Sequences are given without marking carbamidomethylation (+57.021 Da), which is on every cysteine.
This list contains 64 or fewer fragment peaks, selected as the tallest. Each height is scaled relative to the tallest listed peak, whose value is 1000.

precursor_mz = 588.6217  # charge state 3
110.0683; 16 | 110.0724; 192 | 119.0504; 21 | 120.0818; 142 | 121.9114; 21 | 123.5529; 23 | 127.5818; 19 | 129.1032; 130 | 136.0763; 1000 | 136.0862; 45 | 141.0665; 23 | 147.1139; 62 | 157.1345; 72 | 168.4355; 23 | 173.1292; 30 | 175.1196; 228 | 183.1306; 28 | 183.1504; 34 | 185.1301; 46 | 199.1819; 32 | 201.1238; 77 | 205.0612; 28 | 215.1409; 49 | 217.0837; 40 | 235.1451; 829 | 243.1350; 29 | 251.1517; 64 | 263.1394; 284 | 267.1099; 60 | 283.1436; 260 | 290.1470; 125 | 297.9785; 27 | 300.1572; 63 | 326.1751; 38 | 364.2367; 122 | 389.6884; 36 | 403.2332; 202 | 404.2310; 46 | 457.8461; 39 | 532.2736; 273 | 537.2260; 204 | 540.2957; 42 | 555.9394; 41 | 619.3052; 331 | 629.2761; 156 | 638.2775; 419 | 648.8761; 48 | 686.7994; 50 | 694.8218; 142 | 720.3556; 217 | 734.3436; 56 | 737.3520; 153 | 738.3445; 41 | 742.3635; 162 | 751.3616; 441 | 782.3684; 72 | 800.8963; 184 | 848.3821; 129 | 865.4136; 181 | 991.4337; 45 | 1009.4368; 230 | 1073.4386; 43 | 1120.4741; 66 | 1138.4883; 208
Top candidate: YVLLHESSDTSEIDR (prob. 99%)
Chemical formula: C75H118N20O29
Theoretical neutral mass: 1762.8374 Da
Precursor mass error: +3.3 ppm
Bond coverage: 12 of 14
From protein: Smad nuclear-interacting protein 1 (SNIP1, Q8TAD8)
Protein positions: 367-381
Taxon: Homo sapiens
Annotated peaks: [(175.12, "y1"), (290.15, "y2"), (403.23, "y3"), (532.27, "y4"), (619.31, "y5"), (720.36, "y6"), (1009.44, "y9"), (1138.49, "y10"), (638.28, "y11^2"), (694.82, "y12^2"), (751.36, "y13^2"), (800.90, "y14^2"), (263.14, "b2"), (991.43, "y9-H2O"), (1120.47, "y10-H2O"), (629.28, "y11-H2O^2"), (742.36, "y13-H2O^2"), (235.15, "a2"), (215.14, "int. EI-CO"), (217.08, "int. ES"), (243.14, "int. EI"), (251.15, "int. LH"), (267.11, "int. HE"), (364.24, "int. LLH"), (110.07, "Imm-H"), (136.08, "Imm-Y")]

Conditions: The biological material was derived from Homo sapiens. Method used for fragmentation: HCD.